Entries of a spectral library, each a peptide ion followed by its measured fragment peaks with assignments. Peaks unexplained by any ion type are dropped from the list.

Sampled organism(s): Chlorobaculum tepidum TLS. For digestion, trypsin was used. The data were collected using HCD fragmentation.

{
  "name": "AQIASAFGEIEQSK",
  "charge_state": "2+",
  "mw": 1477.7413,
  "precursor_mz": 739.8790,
  "ms2": [[183.08,257,"b2-NH3+"],[185.13,50,"int. IA"],[200.10,999,"b2+"],[212.10,54,"int. ASA-H2O"],[230.11,33,"int. ASA"],[234.15,82,"y2+"],[243.13,47,"int. EI"],[296.16,50,"b3-NH3+"],[300.16,35,"int. GEI"],[313.19,165,"b3+"],[334.14,65,"int. FGE"],[344.19,79,"y3-H2O+"],[345.18,58,"y3-NH3+"],[362.20,82,"y3+"],[384.22,34,"b4+"],[473.24,98,"y4-H2O+"],[491.25,176,"y4+"],[604.33,100,"y5+"],[790.40,211,"y7+"],[937.46,229,"y8+"],[1008.50,118,"y9+"],[1095.54,284,"y10+"],[1148.56,47,"y11-H2O+"],[1166.57,278,"y11+"],[1279.66,139,"y12+"]]
}
Reliability: 99%

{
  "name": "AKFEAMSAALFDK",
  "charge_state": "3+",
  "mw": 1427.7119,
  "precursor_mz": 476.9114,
  "ms2": [[185.13,134,"int. AL"],[200.14,132,"b2+"],[230.11,302,"b4-NH3++"],[233.16,100,"int. LF-CO"],[235.11,61,"int. FD-CO"],[244.13,113,"y2-H2O+"],[245.11,67,"y2-NH3+"],[249.12,150,"int. FE-CO"],[256.17,92,"int. AAL"],[261.16,45,"int. LF"],[262.14,803,"y2+"],[263.10,65,"int. FD"],[272.11,37,"int. AMS-H2O"],[277.12,239,"int. FE"],[290.12,37,"int. AMS"],[329.20,61,"b3-H2O+"],[343.20,104,"int. SAAL"],[347.21,61,"b3+"],[348.16,339,"int. FEA"],[376.19,116,"int. LFD"],[391.20,77,"y3-H2O+"],[409.21,999,"y3+"],[433.21,90,"y8-NH3++"],[447.22,54,"int. ALFD"],[458.24,43,"b4-H2O+"],[479.20,39,"int. FEAM"],[519.29,50,"a5+"],[522.29,553,"y4+"],[529.28,121,"b5-H2O+"],[530.26,43,"b5-NH3+"],[547.29,331,"b5+"],[593.33,820,"y5+"],[660.32,51,"b6-H2O+"],[664.37,379,"y6+"],[678.33,105,"b6+"],[733.39,45,"y7-H2O+"],[747.35,104,"b7-H2O+"],[751.40,526,"y7+"],[765.36,71,"b7+"],[818.38,48,"b8-H2O+"],[836.40,91,"b8+"],[882.44,40,"y8+"],[935.46,38,"y9-H2O+"],[953.47,39,"y9+"]]
}
Reliability: 99%

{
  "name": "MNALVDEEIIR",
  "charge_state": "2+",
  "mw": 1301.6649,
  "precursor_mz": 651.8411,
  "ms2": [[185.13,67,"int. AL"],[185.16,79,"int. LV-CO"],[186.09,92,"int. NA"],[213.16,52,"int. LV"],[218.10,42,"a2+"],[229.06,111,"b2-NH3+"],[246.09,626,"b2+"],[271.18,61,"y2-NH3+"],[288.20,92,"y2+"],[299.12,35,"b3-H2O+"],[299.17,96,"int. NAL"],[300.10,80,"b3-NH3+"],[317.13,702,"b3+"],[374.12,62,"int. DEE"],[401.29,86,"y3+"],[402.22,75,"a4+"],[430.21,40,"b4+"],[473.19,40,"int. VDEE"],[487.20,33,"int. DEEI"],[530.33,131,"y4+"],[659.37,321,"y5+"],[774.40,692,"y6+"],[873.47,999,"y7+"],[986.55,446,"y8+"],[1057.59,435,"y9+"],[1171.63,120,"y10+"]]
}
Reliability: 99%

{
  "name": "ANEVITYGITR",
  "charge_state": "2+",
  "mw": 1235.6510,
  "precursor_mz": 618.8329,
  "ms2": [[186.09,352,"b2+"],[187.14,25,"int. IT-CO"],[197.13,14,"int. IT-H2O"],[201.12,44,"int. EV-CO"],[215.14,17,"int. IT"],[216.10,17,"int. NE-CO"],[226.08,29,"int. NE-H2O"],[229.12,33,"int. EV"],[244.09,90,"int. NE"],[259.14,41,"y2-NH3+"],[265.12,15,"int. TY"],[276.17,48,"y2+"],[287.13,34,"a3+"],[298.10,146,"b3-NH3+"],[315.13,450,"b3+"],[322.14,21,"int. TYG"],[325.15,17,"int. NEV-H2O"],[343.16,70,"int. NEV"],[386.20,26,"a4+"],[389.25,16,"y3+"],[397.17,88,"b4-NH3+"],[414.20,81,"b4+"],[429.25,16,"y4-NH3+"],[435.22,21,"int. ITYG"],[446.27,144,"y4+"],[592.31,23,"y5-NH3+"],[609.34,201,"y5+"],[710.38,642,"y6+"],[805.45,30,"y7-H2O+"],[806.44,25,"y7-NH3+"],[823.47,999,"y7+"],[922.53,345,"y8+"],[1033.56,32,"y9-H2O+"],[1051.57,192,"y9+"]]
}
Reliability: 99%